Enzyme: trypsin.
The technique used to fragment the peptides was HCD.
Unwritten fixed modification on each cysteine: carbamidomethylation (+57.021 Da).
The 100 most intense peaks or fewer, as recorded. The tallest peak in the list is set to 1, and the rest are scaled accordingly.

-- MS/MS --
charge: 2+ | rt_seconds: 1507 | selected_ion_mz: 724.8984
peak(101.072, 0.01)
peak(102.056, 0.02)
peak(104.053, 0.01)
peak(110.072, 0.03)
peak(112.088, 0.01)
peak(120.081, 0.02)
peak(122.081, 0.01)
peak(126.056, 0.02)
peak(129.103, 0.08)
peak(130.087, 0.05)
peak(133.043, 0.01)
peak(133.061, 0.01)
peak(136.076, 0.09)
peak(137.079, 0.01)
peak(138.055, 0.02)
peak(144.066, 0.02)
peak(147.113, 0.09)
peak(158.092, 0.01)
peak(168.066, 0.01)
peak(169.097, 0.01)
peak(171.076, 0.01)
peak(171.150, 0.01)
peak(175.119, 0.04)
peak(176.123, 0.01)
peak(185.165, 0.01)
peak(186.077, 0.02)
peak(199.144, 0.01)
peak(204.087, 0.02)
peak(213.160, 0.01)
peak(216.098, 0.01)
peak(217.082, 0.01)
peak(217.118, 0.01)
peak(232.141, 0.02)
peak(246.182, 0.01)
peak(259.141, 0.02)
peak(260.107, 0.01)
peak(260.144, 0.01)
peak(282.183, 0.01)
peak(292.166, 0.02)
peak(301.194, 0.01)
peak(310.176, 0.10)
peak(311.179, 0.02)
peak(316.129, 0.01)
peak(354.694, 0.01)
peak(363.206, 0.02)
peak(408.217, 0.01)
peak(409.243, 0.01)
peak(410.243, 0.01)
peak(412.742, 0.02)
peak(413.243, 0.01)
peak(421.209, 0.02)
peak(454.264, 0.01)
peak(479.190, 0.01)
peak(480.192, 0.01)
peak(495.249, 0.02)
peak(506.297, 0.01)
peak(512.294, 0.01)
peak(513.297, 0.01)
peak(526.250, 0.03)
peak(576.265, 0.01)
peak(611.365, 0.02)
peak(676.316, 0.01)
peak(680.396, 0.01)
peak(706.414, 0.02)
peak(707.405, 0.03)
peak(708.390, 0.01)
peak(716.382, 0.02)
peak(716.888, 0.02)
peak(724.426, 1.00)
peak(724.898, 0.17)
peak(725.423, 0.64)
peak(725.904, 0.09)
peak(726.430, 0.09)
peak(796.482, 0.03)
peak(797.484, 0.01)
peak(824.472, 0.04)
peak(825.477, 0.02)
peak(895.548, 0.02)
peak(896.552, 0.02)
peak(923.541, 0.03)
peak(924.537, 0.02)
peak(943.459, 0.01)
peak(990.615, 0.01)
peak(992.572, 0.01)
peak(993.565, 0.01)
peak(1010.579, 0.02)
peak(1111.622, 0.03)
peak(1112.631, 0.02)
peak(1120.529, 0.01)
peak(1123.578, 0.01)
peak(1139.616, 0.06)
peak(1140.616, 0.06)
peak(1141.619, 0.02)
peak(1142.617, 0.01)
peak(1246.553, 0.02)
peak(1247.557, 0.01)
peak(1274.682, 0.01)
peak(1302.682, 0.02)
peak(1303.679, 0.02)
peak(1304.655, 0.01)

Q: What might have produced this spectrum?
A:
- RLNQVNVVSEYK	99%

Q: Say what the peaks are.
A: immonium Q at 101.072, immonium E at 102.056, immonium R-NH3 at 112.088, y1-H2O at 129.103, y1-NH3 at 130.087, immonium Y at 136.076, immonium Y M+1 at 137.079, y1 at 147.113, internal VV-CO at 171.150, internal VV at 199.144, internal SE at 217.082, y2-H2O at 292.166, y2 at 310.176, y2 M+1 at 311.179, b6-NH3++ at 354.694, b6++ at 363.206, b7++ at 412.742, b7++ M+1 at 413.243, y3-H2O at 421.209, b4 at 512.294, y4 at 526.250, b5 at 611.365, p-NH3++ at 716.382, p-NH3++ M+1 at 716.888, p++ at 724.898, a7 at 796.482, a7 M+1 at 797.484, b7 at 824.472, b7 M+1 at 825.477, a8 at 895.548, a8 M+1 at 896.552, b8 at 923.541, b8 M+1 at 924.537, b9-H2O at 992.572, b9 at 1010.579, a10 at 1111.622, a10 M+1 at 1112.631, b10 at 1139.616, b10 M+1 at 1140.616, b10 M+2 at 1141.619, b10 M+3 at 1142.617, y11-H2O at 1274.682, b11 at 1302.682, b11 M+1 at 1303.679

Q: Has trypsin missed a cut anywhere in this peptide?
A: 1, after R1.

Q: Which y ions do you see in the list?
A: y1, y2 and y4.

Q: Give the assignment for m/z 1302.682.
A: The annotation at m/z 1302.682 is b11, which stands for the first 11 residues (RLNQVNVVSEY), charge 1+.

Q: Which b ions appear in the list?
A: b4, b5, b6, b7, b8, b9, b10 and b11.